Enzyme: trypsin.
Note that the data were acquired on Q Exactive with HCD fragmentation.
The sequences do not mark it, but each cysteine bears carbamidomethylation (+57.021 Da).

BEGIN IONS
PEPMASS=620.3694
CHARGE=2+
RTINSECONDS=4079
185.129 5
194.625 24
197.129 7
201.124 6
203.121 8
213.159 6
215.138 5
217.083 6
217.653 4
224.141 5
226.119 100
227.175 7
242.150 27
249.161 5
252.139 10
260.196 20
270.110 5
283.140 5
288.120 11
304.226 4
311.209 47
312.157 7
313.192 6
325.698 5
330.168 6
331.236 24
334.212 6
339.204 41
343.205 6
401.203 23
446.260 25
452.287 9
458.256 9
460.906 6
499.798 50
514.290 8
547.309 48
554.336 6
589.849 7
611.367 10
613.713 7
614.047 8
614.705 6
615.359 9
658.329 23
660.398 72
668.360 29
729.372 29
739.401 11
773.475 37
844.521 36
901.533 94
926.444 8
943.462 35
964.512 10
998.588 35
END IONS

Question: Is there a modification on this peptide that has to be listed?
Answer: None.

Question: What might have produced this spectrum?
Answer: GIAPGAILTDALK (near certain)

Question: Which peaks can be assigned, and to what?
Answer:
m/z 260.196: y2
m/z 331.236: y3
m/z 446.260: y4
m/z 547.309: y5
m/z 660.398: y6
m/z 773.475: y7
m/z 844.521: y8
m/z 901.533: y9
m/z 998.588: y10
m/z 499.798: y10^2+
m/z 242.150: b3
m/z 339.204: b4
m/z 224.141: b3-H2O
m/z 311.209: a4
m/z 611.367: precursor-H2O^2+
m/z 185.129: internal IA
m/z 197.129: internal LT-H2O
m/z 215.138: internal LT
m/z 217.083: internal TD
m/z 226.119: internal APG
m/z 227.175: internal IL
m/z 270.110: internal TDA-H2O
m/z 288.120: internal TDA
m/z 312.157: internal LTD-H2O
m/z 330.168: internal LTD
m/z 401.203: internal LTDA
m/z 452.287: internal PGAIL